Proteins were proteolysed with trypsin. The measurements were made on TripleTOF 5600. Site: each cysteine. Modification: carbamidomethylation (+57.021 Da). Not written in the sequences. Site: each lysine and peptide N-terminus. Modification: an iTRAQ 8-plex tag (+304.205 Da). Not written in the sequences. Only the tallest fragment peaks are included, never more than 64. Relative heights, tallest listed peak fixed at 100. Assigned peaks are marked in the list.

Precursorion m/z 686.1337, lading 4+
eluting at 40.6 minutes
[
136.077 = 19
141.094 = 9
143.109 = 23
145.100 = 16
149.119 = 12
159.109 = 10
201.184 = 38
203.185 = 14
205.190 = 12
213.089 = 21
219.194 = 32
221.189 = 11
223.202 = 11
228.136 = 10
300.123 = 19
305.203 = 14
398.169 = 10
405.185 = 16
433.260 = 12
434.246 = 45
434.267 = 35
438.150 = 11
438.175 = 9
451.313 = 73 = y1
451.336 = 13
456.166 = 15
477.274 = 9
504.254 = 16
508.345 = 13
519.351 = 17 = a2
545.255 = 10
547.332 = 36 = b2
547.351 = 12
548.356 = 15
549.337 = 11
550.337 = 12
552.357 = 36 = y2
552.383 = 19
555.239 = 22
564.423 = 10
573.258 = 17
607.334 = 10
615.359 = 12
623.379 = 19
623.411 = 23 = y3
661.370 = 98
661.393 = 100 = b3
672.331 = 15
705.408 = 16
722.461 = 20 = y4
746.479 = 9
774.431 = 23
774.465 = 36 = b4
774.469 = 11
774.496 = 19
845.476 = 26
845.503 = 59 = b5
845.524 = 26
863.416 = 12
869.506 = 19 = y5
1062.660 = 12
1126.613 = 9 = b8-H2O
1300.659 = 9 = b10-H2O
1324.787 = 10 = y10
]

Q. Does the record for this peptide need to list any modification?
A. Yes, it carries oxidation on M17.

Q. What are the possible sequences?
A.
1. EINLAPDSSSVVVSGLM(+15.99)VATK | almost certain

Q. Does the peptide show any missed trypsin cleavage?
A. Missed sites: 0.